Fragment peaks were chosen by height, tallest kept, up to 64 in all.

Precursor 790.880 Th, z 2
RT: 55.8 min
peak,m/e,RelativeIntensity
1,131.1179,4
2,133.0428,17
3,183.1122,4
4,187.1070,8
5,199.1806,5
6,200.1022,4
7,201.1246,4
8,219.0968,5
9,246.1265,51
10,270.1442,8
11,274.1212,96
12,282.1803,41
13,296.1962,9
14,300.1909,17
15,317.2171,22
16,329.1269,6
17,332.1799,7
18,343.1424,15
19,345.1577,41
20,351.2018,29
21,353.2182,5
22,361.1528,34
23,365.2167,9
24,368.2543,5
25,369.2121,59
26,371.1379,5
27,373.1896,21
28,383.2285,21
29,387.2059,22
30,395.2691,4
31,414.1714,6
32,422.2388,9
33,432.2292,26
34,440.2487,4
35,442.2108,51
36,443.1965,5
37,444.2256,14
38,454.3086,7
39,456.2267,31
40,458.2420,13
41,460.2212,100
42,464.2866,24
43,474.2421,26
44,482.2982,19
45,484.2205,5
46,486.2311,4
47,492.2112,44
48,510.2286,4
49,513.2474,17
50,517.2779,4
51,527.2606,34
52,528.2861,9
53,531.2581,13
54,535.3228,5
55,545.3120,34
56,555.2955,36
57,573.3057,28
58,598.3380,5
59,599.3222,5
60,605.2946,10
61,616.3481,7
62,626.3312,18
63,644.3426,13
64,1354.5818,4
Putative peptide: LLDSDYGPWGSDKK
Certainty: 60%
Lower-ranked matches: something unlisted (prob. 40%)
Precursor neutral mass: 1579.745 Da
Matched peaks: 199.1806: a2, 1354.5818: y12

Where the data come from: This sample is of Segatella baroniae B14 origin. Protein cleavage by trypsin. Spectra from Q Exactive HF, fragmentation method HCD.